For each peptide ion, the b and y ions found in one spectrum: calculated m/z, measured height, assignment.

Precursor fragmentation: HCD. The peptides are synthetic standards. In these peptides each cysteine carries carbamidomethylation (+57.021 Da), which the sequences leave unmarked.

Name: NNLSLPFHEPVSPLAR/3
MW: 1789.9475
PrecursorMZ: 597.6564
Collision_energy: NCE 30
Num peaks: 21
175.119 79 y1
228.650 23 y4(2+)
229.093 558 b2
272.166 17 y5(2+)
342.177 219 b3
370.227 46 y7(2+)
429.209 29 b4
456.293 97 y4
503.277 292 y9(2+)
543.325 123 y5
576.812 53 y10(2+)
625.338 999 y11(2+)
642.393 31 y6
681.880 350 y12(2+)
725.396 638 y13(2+)
739.446 836 y7
781.938 369 y14(2+)
868.489 259 y8
1005.548 82 y9
1152.616 27 y10
1249.669 58 y11

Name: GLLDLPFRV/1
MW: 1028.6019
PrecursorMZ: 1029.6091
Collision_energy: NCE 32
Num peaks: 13
171.113 18 b2
274.187 16 y2
284.197 18 b3
399.224 89 b4
421.256 5 y3
512.308 21 b5
518.309 123 y4
609.361 5 b6
631.393 999 y5
746.420 25 y6
756.429 4 b7
859.504 6 y7
912.530 50 b8

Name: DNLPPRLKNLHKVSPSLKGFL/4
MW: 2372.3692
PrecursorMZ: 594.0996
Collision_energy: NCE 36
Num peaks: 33
132.102 95 y1
230.077 999 b2
279.170 50 y2
336.192 10 y3
343.161 45 b3
381.231 74 y7(2+)
424.747 11 y8(2+)
464.287 105 y4
467.777 9 b8(2+)
474.282 7 y9(2+)
476.281 5 b12(3+)
523.315 16 y14(3+)
538.329 46 y10(2+)
577.371 30 y5
581.341 6 b10(2+)
606.859 23 y11(2+)
645.395 60 y17(3+)
649.870 14 b11(2+)
663.401 15 y12(2+)
664.403 35 y6
677.746 367 y18(3+)
713.917 10 b12(2+)
715.440 49 y19(3+)
720.422 14 y13(2+)
761.456 81 y7
763.452 13 b13(2+)
784.470 100 y14(2+)
806.452 8 b7
841.012 15 y15(2+)
848.488 85 y8
947.556 42 y9
955.552 7 b17(2+)
1075.651 17 y10

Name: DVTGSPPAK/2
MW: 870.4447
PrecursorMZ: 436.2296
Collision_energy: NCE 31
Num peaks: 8
147.113 110 y1
215.103 350 b2
218.150 33 y2
315.203 181 y3
412.255 999 y4
499.287 142 y5
556.309 269 y6
657.357 760 y7

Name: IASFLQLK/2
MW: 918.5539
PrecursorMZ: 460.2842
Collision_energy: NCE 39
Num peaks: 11
147.113 416 y1
185.128 999 b2
260.197 827 y2
272.160 80 b3
388.255 540 y3
419.229 392 b4
501.340 685 y4
648.408 256 y5
660.372 59 b6
735.440 684 y6
806.477 635 y7